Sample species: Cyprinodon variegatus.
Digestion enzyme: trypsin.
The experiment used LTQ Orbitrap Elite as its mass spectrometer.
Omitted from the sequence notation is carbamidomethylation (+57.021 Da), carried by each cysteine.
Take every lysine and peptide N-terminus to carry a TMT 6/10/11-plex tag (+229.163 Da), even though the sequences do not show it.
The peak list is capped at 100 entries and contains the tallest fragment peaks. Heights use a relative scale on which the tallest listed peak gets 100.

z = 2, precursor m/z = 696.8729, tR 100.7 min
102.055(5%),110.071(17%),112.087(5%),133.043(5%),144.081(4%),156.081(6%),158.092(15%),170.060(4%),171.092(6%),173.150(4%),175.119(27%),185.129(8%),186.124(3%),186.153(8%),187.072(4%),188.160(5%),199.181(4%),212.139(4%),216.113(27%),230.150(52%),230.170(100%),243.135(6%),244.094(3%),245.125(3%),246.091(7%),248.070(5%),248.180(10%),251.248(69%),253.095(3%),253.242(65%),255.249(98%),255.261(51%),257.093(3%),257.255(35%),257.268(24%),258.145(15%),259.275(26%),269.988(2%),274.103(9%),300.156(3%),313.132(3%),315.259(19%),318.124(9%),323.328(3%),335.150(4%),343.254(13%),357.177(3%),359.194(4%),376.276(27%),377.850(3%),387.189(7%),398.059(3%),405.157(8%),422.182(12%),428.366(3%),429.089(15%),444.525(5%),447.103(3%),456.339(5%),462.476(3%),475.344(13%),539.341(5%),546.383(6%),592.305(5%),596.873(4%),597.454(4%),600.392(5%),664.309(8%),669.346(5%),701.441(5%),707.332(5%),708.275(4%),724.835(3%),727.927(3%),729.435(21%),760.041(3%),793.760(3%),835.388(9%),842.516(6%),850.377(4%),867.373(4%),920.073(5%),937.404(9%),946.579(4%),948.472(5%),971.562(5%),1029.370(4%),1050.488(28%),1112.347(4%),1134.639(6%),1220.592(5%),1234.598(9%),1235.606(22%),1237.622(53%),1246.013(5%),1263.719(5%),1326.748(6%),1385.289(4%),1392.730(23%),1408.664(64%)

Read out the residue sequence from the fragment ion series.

From precursor m/z 696.8729 and charge 2+, the neutral mass comes to 1391.731 Da.

The y-ion series, read from the C-terminus, with a start of 19.018 (water plus a proton):
y1 175.119: +156.101 = R
y2 335.150: +160.031 = C(+57.02)
y3 422.182: +87.032 = S
y5 664.309: +242.127 = a gap that may be E + L/I (this step gives no order)
y ion 850.377: +186.068 = a gap that may be W, or A + D, or E + G (this step gives no order)
y ion 937.404: +87.027 = S
y ion 1050.488: +113.084 = L/I
Mass difference, last y ion to MH+: 342.25 = L/I with the terminal +229.16

From the N-terminus, the b series, with one proton (1.007) as its origin:
b1 343.254: +342.247 = L/I with the terminal +229.16
b2 456.339: +113.085 = L/I
b4 600.392: +144.053 = a gap that may be G + S (this step gives no order)
b5 729.435: +129.043 = E
b6 842.516: +113.081 = L/I
b7 971.562: +129.046 = E
The last b ion falls 403.17 short of MH+ minus water, which corresponds to residues left unassigned

Given the precursor mass, the b ion at 600.392 and the y ion at 850.377 break bonds that are 57.02 apart: G

We match the spectrum to ILSGELESCR, calculated mass 1391.728 Da. The steps do not tell L from I, so the letters chosen there are not shown by the ladders.

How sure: near certain, 99%
Fragment annotation: 175.119: y(1) | 335.150: y(2) | 422.182: y(3) | 664.309: y(5) | 850.377: y(7) | 937.404: y(8) | 1050.488: y(9) | 343.254: b(1) | 456.339: b(2) | 600.392: b(4) | 729.435: b(5) | 842.516: b(6) | 971.562: b(7) | 158.092: y(1)-NH3 | 318.124: y(2)-NH3 | 405.157: y(3)-NH3 | 315.259: a(1) | 701.441: a(5) | 1392.730: precursor | 102.055: Imm-E | 112.087: Imm-R-NH3 | 133.043: Imm-C(cam) | 230.170: intact tag